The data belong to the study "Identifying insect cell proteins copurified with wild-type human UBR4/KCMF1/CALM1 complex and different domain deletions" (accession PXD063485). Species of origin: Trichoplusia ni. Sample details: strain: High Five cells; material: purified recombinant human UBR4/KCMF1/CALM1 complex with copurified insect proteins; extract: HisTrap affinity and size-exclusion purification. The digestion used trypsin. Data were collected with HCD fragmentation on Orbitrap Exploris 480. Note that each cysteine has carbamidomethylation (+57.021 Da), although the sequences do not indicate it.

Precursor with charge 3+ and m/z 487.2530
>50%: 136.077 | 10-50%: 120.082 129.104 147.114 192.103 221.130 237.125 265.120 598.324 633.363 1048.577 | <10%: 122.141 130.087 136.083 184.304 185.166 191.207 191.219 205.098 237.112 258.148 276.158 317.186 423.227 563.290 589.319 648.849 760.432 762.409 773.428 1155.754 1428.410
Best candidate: YTFGTKEPLFEK
Confidence: 0.99
Competing matches: none in contention
PTMs: none
Elemental formula: C70H102N14O20
Calculated mass: 1458.7395 Da
Precursor error: -1.6 ppm
Explained intensity: 72%
Bonds covered: 8 of 11
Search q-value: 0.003
Protein: Cleavage and polyadenylation specificity factor subunit 5 (LOC113508922, A0A7E5X3X5)
Residues: 45-56
Measured neutral mass: 1458.737 Da
Order not fixed by the main ion series: G4-K6, P8-L9
Matched peaks: 147.114 is y_1; 276.158 is y_2; 423.227 is y_3; 633.363 is y_5; 317.186 is y_5(2+); 762.409 is y_6; 1048.577 is y_9; 598.324 is y_10(2+); 648.849 is y_11(2+); 265.120 is b_2; 129.104 is y_1-18; 130.087 is y_1-17; 258.148 is y_2-18; 589.319 is y_10-18(2+); 237.125 is a_2; 205.098 is int(FG); 120.082 is imm. F; 136.077 is imm. Y